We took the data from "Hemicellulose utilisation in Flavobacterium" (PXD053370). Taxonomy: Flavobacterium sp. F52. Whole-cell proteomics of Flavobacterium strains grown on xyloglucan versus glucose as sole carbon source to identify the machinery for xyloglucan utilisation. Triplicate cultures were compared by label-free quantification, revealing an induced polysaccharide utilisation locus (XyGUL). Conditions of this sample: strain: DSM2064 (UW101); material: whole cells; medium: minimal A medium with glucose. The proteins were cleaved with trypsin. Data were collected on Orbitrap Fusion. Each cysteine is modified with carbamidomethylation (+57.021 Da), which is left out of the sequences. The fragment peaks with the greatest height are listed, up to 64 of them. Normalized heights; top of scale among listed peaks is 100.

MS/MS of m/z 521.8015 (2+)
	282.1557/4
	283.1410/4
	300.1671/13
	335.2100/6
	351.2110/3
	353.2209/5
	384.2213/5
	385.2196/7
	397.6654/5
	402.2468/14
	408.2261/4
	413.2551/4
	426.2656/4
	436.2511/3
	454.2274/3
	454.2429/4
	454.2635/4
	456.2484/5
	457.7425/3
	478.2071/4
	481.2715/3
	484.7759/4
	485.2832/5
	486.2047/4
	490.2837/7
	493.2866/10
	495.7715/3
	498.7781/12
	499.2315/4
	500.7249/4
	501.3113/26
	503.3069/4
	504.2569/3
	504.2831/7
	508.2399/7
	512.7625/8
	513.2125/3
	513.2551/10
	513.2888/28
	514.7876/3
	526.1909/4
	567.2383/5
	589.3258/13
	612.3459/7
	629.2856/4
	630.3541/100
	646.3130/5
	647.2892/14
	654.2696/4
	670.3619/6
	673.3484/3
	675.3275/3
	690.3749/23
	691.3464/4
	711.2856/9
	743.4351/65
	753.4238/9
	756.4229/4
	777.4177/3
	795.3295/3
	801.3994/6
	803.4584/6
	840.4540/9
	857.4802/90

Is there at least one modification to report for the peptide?
The answer is no.

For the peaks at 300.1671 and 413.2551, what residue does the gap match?
That is a gap of 113.0880, so it matches leucine or isoleucine (L/I) (residue mass 113.0841).

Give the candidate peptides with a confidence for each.
* GKNIEVVQR	0.99

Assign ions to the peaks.
630.3541 → y5
857.4802 → y7
743.4351 → y6
513.2888 → prec-NH3++
501.3113 → y4
402.2468 → y3
300.1671 → b3
493.2866 → y8++
840.4540 → y7-NH3
385.2196 → y3-NH3
612.3459 → y5-H2O
282.1557 → b3-H2O
484.7759 → y8-NH3++
413.2551 → b4
283.1410 → b3-NH3

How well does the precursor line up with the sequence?
Against the calculated m/z of 521.8038, the error is -4.5 ppm.

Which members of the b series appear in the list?
b3 and b4.